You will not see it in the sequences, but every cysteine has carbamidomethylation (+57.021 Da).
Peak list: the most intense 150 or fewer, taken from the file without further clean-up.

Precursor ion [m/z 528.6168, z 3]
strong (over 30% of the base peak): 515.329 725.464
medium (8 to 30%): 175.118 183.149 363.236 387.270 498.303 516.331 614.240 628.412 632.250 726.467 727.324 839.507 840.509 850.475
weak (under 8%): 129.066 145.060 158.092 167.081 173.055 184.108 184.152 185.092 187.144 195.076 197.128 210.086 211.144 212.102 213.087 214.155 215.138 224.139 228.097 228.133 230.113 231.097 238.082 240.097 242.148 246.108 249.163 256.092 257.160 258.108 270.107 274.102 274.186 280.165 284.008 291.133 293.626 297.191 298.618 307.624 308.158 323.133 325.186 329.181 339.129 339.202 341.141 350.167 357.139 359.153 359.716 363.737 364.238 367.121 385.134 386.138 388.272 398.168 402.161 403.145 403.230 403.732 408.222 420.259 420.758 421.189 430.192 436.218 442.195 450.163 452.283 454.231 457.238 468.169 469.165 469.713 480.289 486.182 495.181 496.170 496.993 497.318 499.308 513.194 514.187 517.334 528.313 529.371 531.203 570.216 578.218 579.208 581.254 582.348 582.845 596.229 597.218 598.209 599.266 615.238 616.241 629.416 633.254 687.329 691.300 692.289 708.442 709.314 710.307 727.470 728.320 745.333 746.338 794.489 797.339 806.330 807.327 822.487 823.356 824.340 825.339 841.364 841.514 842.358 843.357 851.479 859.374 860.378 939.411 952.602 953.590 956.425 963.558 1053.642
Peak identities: 175.118 = y1, 274.186 = y2, 387.270 = y3, 515.329 = y4, 628.412 = y5, 725.464 = y6, 363.236 = y6^2+, 839.507 = y7, 420.259 = y7^2+, 1053.642 = y9, 173.055 = b2, 274.102 = b3, 403.145 = b4, 531.203 = b5, 632.250 = b6, 745.333 = b7, 859.374 = b8, 956.425 = b9, 158.092 = y1-NH3, 257.160 = y2-NH3, 497.318 = y4-H2O, 498.303 = y4-NH3, 708.442 = y6-NH3, 822.487 = y7-NH3, 582.348 = y10-H2O^2+, 256.092 = b3-H2O, 385.134 = b4-H2O, 513.194 = b5-H2O, 614.240 = b6-H2O, 727.324 = b7-H2O, 841.364 = b8-H2O, 939.411 = b9-NH3, 145.060 = a2, 246.108 = a3, 183.149 = int. PI-CO, 184.108 = int. NP-CO, 187.144 = int. TI-CO, 197.128 = int. TI-H2O, 211.144 = int. PI, 212.102 = int. NP, 213.087 = int. TE-H2O, 214.155 = int. IQ-CO, 215.138 = int. TI, 228.133 = int. IN, 230.113 = int. QT, 231.097 = int. TE, 240.097 = int. EQ-H2O, 242.148 = int. IQ, 258.108 = int. EQ, 325.186 = int. INP, 329.181 = int. TIN, 339.202 = int. PIQ, 359.153 = int. TEQ, 452.283 = int. PIQI, 457.238 = int. QTIN, 184.152 = int. PI-CO isotope, 363.737 = y6^2+ isotope, 364.238 = y6^2+ 2nd isotope, 386.138 = b4-H2O isotope, 388.272 = y3 isotope, 420.758 = y7^2+ isotope, 499.308 = y4-NH3 isotope, 516.331 = y4 isotope, 517.334 = y4 2nd isotope, 582.845 = y10-H2O^2+ isotope, 615.238 = b6-H2O isotope, 616.241 = b6-H2O 2nd isotope, 629.416 = y5 isotope, 633.254 = b6 isotope, 726.467 = y6 isotope, 727.470 = y6 2nd isotope, 746.338 = b7 isotope, 840.509 = y7 isotope, 841.514 = y7 2nd isotope, 860.378 = b8 isotope
Candidates, best first:
1) DGTEQTINPIQIVR | very high, 99%
Mods: none | Precursor mass error: -1.8 ppm | Share of listed intensity explained: 78% | From protein: Probable inactive serine protease 37 (PRSS37, A4D1T9) | Protein positions: 74-87

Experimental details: Source organism: Homo sapiens. The protein sample was treated with trypsin for digestion. Acquired with HCD fragmentation.